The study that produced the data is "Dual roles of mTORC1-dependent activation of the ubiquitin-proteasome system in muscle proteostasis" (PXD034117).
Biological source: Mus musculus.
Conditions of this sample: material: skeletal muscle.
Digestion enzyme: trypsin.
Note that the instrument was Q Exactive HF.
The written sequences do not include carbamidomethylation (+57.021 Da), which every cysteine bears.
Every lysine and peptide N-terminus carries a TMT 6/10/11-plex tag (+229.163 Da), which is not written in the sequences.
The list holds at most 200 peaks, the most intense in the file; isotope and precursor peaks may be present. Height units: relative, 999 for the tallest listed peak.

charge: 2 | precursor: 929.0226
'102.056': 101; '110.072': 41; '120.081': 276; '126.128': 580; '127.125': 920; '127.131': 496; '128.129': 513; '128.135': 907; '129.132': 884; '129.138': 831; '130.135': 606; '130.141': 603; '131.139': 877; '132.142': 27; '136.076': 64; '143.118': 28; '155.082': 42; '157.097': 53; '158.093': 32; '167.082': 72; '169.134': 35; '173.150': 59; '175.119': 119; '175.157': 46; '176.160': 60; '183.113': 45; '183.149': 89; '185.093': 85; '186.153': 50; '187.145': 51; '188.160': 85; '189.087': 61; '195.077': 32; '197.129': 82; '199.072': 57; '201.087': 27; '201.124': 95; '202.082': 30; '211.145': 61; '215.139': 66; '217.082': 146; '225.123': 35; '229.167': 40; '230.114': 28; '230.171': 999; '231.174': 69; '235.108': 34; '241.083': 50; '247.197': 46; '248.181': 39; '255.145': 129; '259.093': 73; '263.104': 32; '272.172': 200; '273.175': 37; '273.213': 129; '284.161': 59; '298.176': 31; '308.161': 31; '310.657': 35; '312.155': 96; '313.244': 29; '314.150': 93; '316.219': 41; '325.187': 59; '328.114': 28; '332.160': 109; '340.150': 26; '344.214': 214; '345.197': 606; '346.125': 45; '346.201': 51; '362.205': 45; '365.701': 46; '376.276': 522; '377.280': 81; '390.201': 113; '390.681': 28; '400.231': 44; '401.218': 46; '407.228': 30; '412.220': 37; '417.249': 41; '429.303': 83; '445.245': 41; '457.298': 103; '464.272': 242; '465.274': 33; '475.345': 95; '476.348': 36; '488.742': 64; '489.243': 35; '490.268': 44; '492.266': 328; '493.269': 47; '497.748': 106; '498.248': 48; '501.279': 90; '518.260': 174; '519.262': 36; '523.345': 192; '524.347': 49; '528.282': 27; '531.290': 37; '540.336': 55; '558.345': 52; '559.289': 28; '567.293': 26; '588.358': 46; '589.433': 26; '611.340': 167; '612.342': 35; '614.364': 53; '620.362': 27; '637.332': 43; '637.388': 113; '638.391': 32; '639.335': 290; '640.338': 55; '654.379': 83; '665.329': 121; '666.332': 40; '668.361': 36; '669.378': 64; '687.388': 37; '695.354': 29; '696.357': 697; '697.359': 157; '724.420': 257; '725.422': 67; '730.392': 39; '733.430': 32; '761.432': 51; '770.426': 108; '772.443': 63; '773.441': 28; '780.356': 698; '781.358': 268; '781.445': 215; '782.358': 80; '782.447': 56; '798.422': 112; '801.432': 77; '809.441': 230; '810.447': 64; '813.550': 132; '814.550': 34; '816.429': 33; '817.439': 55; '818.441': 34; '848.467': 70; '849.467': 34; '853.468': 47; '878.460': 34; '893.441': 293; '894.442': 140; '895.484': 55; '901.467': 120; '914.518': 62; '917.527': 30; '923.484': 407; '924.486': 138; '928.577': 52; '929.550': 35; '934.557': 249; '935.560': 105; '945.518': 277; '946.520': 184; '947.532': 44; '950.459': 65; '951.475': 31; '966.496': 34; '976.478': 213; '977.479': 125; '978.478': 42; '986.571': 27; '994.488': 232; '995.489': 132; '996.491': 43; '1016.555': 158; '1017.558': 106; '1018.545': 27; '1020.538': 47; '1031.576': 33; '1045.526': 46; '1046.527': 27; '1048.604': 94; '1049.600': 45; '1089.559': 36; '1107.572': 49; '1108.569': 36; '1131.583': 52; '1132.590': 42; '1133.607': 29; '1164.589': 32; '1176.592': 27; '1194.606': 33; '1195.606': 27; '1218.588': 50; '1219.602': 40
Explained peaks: imm(F) 120.081, reporter ion 126.128, reporter ion 127.125, reporter ion 127.131, reporter ion 128.129, reporter ion 128.135, reporter ion 129.132, reporter ion 129.138, reporter ion 130.135, reporter ion 130.141, reporter ion 131.139, reporter ion 13C 132.142, tag ion 230.171, tag ion 13C 231.174, PIS internal 298.176, INP internal 325.187, b1 345.197, b1 13C 346.201, y1 376.276, y1 13C 377.280, NPIS internal 412.220, a2 464.272, a2 13C 465.274, b2 492.266, b2 13C 493.269, y2 523.345, y2 13C 524.347, PISNF internal 559.289, a3 611.340, a3 13C 612.342, y3-NH3 620.362, y3 637.388, y3 13C 638.391, b3 639.335, b3 13C 640.338, a4 668.361, b4 696.357, b4 13C 697.359, y4 724.420, y4 13C 725.422, a5 781.445, a5 13C 782.447, b5 809.441, b5 13C 810.447, a6 895.484, y6-NH3 917.527, b6 923.484, b6 13C 924.486, y6 934.557, y6 13C 935.560, b7 1020.538, y7-NH3 1031.576, y7 1048.604, y7 13C 1049.600
ID: DFFGINPISNFK (prob. 0.99)
Calculated monoisotopic mass: 1856.0238 Da
Precursor mass error: +3.7 ppm
Intensity explained: 58%
Bond coverage: 11 of 11
Neutral mass: 1856.031 Da
Apparently also in the isolation window: NPVNYFAEVEQM[Oxidation]AFDPSNM[Oxidation]PPGIEPSPDK [z=4] - b3 540.336, y3 588.358, b4 654.379, y5 772.443, b5 817.439, b8 1164.589